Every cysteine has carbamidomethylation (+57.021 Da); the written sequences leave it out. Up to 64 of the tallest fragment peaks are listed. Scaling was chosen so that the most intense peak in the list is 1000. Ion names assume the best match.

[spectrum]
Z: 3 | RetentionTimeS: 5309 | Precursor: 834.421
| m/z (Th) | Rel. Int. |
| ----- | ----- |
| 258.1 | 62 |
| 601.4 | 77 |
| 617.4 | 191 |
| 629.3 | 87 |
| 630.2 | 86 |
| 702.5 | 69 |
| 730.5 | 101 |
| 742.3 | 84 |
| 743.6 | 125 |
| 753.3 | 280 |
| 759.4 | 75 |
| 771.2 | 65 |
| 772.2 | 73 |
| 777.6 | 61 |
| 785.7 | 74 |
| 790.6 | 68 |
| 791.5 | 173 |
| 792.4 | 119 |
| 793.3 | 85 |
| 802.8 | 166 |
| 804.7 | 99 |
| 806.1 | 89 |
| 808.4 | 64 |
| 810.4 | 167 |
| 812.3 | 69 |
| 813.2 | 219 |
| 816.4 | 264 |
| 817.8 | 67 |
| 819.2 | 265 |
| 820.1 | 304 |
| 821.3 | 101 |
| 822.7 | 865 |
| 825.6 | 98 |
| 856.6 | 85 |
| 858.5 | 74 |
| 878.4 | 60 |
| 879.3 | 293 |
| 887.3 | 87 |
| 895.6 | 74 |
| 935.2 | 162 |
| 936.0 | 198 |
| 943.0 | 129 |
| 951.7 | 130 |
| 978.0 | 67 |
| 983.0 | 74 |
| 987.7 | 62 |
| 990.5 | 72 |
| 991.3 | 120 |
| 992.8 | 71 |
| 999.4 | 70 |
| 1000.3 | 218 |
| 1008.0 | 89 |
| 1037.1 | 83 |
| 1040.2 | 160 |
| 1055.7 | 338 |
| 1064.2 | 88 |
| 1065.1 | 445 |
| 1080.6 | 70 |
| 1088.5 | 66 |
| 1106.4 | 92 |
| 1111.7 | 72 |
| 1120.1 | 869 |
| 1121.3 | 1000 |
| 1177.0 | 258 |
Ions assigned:
y(11)++: 601.4
y(6): 617.4
y(13)++: 702.5
y(7): 730.5
y(20)+++: 753.3
b(14)++: 822.7
b(7): 856.6
y(8): 858.5
y(16)++: 887.3
y(17)++: 951.7
y(18)++: 1008.0
y(19)++: 1065.1
b(9)-H2O: 1080.6
y(10): 1088.5
y(20)-H2O++: 1120.1
Best hit: EN[Deamidated]KNLQQEISDLTEQIAEGGKR [moderate]; else ENKN[Deamidated]LQQEISDLTEQIAEGGKR [very weak]

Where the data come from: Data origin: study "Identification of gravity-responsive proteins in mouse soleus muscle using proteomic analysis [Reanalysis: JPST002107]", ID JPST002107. The sample comes from Mus musculus. Sample conditions: strain: C57BL/6J; material: soleus muscle; treatment: hindlimb unloading. Protease used: trypsin. Data were collected on LTQ Orbitrap Elite. Fragments were measured at unit resolution, so match them within 0.5 m/z.